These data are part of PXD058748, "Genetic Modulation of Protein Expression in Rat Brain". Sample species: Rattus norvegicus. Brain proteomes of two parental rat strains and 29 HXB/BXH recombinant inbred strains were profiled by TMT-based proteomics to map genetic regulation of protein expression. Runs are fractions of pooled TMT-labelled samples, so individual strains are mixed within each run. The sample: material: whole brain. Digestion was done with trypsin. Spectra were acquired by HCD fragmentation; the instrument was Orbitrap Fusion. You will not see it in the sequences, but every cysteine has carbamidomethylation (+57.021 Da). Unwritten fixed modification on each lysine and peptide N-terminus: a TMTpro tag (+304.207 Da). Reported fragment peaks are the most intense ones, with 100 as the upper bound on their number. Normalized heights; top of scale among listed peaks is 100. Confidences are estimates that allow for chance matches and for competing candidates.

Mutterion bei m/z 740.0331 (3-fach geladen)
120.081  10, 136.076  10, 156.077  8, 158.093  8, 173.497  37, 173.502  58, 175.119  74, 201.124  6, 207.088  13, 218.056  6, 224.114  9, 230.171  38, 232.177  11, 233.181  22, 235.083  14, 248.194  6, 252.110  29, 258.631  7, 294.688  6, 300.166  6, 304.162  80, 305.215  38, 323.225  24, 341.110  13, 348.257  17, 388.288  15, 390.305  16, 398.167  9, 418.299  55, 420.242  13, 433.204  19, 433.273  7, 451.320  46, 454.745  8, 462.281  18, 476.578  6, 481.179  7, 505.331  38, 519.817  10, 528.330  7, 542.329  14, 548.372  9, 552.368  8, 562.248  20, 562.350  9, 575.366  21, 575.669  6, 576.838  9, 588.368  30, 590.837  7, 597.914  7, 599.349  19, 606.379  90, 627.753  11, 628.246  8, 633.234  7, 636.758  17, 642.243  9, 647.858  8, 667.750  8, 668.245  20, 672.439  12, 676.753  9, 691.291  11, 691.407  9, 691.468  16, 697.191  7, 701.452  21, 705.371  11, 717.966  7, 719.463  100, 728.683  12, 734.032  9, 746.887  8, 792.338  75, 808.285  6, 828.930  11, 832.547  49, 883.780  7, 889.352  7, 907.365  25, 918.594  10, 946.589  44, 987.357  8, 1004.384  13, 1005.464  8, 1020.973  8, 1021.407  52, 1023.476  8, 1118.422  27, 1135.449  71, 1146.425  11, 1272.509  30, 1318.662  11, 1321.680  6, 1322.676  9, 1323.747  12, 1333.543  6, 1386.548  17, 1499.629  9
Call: LSTLLNHNNDTEEEER
Match confidence: high
Formula: C85[13C]7H149N25[15N]2O36
Theoretical neutral mass: 2217.0834 Da
Intensity explained: 62%
Cleavages seen: 15 of 15
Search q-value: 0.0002
From protein: Nipped-B protein (Nipbl, A0A0G2K0J4)
Organism: Rattus norvegicus
Measured neutral mass: 2217.077 Da
Residues whose order the peaks leave open: none
Fragment annotation: 158.093: y1-NH3; 175.119: y1; 224.114: int NH-CO; 252.110: int NH; 304.162: y2; 305.215: intact tag; 390.305: a1; 418.299: b1; 433.204: y3; 481.179: int HNND; 505.331: b2; 542.329: b7++; 562.248: y4; 588.368: b3-H2O; 590.837: b8-NH3++; 599.349: b8++; 606.379: b3; 627.753: y10-H2O++; 628.246: y10-NH3++; 636.758: y10++; 647.858: b9-NH3++; 691.291: y5; 691.468: a4; 701.452: b4-H2O; 705.371: b10-NH3++; 719.463: b4; 734.032: parent-H2O+++; 792.338: y6; 828.930: b12++; 832.547: b5; 889.352: y7-H2O; 907.365: y7; 918.594: a6; 946.589: b6; 1004.384: y8-NH3; 1021.407: y8; 1118.422: y9-NH3; 1135.449: y9; 1272.509: y10; 1386.548: y11; 1499.629: y12